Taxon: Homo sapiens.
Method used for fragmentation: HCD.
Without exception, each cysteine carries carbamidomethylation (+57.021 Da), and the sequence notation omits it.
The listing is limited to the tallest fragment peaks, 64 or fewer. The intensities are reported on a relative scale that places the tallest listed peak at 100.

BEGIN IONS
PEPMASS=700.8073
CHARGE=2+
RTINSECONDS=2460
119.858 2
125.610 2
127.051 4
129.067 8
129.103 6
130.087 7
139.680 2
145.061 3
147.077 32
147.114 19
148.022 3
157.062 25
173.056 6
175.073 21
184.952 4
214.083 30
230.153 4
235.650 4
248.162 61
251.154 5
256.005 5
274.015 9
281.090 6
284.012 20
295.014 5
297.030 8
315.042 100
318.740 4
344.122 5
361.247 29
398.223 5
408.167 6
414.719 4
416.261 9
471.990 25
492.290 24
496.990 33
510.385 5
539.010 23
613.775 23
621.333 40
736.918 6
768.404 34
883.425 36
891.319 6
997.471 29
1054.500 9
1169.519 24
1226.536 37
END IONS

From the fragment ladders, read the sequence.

The 2+ precursor at m/z 700.8073 corresponds to a neutral mass of 1399.600 Da.

In the y series, reading runs from the C-terminus and begins at water plus a proton (19.018):
y1 147.114: +128.096 = K
y2 248.162: +101.048 = T
y3 361.247: +113.085 = L/I
y4 492.290: +131.043 = M
y5 621.333: +129.043 = E
y6 768.404: +147.071 = F
y7 883.425: +115.021 = D
y8 997.471: +114.046 = N
y9 1054.500: +57.029 = G
y10 1169.519: +115.019 = possibly D
y11 1226.536: +57.017 = G
Last y ion to MH+: 174.07 = possibly S + S

These steps get as far as [174.07]G[115.019]GNDFEMLTK, leaving the gaps open. Mass does not tell L from I, so L stands for either.

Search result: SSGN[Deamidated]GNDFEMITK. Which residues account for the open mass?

SS weighs 174.064, for the gap of 174.07.
N[Deamidated] weighs 115.027, for the gap of 115.019.
Calculated mass 1399.593 Da; observed 1399.600 Da.

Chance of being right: 99%
Ions assigned:
| m/z | ion |
|---|---|
| 147.114 | y(1) |
| 248.162 | y(2) |
| 361.247 | y(3) |
| 492.290 | y(4) |
| 621.333 | y(5) |
| 768.404 | y(6) |
| 883.425 | y(7) |
| 997.471 | y(8) |
| 1054.500 | y(9) |
| 1169.519 | y(10) |
| 1226.536 | y(11) |
| 613.775 | y(11) 2+ |
| 175.073 | b(2) |
| 129.103 | y(1)-H2O |
| 130.087 | y(1)-NH3 |
| 230.153 | y(2)-H2O |
| 157.062 | b(2)-H2O |
| 214.083 | b(3)-H2O |
| 891.319 | b(9)-H2O |
| 147.077 | a(2) |
| 127.051 | SG-H2O internal |
| 145.061 | SG internal |
| 173.056 | GN[Deamidated] internal |
| 344.122 | GN[Deamidated]GN internal |